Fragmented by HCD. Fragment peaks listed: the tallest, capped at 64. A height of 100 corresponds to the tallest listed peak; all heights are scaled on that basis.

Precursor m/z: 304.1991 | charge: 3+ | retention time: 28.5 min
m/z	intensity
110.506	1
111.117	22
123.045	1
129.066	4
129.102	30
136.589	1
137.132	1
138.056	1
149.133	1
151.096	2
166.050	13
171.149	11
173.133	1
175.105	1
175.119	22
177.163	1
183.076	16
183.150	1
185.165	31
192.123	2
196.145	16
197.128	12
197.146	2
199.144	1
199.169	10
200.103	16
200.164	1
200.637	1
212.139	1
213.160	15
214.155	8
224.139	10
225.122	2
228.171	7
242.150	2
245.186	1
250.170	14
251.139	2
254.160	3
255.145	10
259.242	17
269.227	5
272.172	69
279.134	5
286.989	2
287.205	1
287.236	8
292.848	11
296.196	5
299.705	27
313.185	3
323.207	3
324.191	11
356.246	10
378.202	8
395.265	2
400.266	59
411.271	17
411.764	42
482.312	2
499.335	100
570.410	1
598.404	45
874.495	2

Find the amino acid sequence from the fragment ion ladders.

The precursor ion at m/z 304.1991 carries charge 3+, so its neutral mass is 909.575 Da.

y series, C-terminal residue first, counted from water plus a proton (19.018):
y1 175.119: +156.101 = R
y2 272.172: +97.053 = P
y3 400.266: +128.094 = K
y4 499.335: +99.069 = V
y5 598.404: +99.069 = V
MH+ - last y ion: 312.18 = unidentified residues

b-ion series, N-terminus onward, starting at 1.007 (a proton):
b2 200.103: +199.096 = possibly A + Q
b3 313.185: +113.082 = L/I

Partial sequence: <199.096>LVVKPR. L stands for leucine or isoleucine, which have the same mass.

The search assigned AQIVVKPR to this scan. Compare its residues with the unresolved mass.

199.096 Da is AQ, whose residues add up to 199.096.
Calculated mass 909.576 Da; observed 909.575 Da.

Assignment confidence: 99%
Peak annotations:
* 136.59 = y2++
* 171.15 = internal VV-CO
* 175.12 = y1+
* 183.08 = b2-NH3+
* 185.17 = internal IV-CO
* 192.12 = y3-NH3++
* 199.14 = internal VV
* 200.10 = b2+
* 200.64 = y3++
* 213.16 = internal IV
* 214.16 = internal QI-CO
* 228.17 = internal VK
* 242.15 = internal QI
* 250.17 = y4++
* 254.16 = y2-H2O+
* 255.15 = y2-NH3+
* 272.17 = y2+
* 299.71 = y5++
* 313.19 = b3+
* 356.25 = y6++
* 400.27 = y3+
* 411.76 = y7-NH3++
* 482.31 = y4-NH3+
* 499.34 = y4+
* 598.40 = y5+